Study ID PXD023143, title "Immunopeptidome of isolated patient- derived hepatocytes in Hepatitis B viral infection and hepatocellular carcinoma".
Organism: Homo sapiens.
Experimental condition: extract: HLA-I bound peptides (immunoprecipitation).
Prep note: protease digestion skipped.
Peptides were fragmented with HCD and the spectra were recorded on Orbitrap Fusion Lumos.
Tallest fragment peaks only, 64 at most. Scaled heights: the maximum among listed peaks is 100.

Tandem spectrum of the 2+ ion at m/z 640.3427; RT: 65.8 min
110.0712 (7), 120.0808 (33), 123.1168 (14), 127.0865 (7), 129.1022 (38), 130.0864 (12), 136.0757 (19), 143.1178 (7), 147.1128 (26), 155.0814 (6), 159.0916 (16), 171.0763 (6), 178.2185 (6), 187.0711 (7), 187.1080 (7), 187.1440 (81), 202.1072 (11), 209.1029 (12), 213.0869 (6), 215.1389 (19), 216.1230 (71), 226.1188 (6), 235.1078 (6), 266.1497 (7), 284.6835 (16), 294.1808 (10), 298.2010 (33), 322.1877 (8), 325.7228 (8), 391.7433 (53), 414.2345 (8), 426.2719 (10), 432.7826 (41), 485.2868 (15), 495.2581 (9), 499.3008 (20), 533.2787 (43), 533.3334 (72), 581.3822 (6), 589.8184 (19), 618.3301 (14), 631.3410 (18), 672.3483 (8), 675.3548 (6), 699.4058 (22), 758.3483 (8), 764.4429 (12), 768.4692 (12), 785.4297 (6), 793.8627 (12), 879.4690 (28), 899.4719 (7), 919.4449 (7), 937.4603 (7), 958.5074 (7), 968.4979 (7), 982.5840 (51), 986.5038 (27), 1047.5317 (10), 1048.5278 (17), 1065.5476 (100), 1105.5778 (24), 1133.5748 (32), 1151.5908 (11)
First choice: TLWDRIGGSFK
Confidence: 99%
Next best: none
Calculated monoisotopic mass: 1278.6721 Da
Precursor mass error: -1.0 ppm
Matched intensity: 49%
Backbone bonds with an ion: 9 of 10
Source protein: Lathosterol oxidase (SC5D, O75845)
Residues: 245-255
Species: Homo sapiens
Order taken from the database: none
Fragment assignments: 120.0808 imm(F), 129.1022 y1-H2O, 130.0864 y1-NH3, 147.1128 y1, 159.0916 imm(W), 187.1440 a2, 215.1389 b2, 235.1078 int(SF), 294.1808 y2, 495.2581 y5, 533.2787 y9²⁺, 589.8184 y10²⁺, 631.3410 p-H2O²⁺, 672.3483 b5, 764.4429 y7, 785.4297 b6, 879.4690 y8, 899.4719 b8, 958.5074 a9, 968.4979 b9-H2O, 986.5038 b9, 1047.5317 y9-H2O, 1048.5278 y9-NH3, 1065.5476 y9, 1105.5778 a10, 1133.5748 b10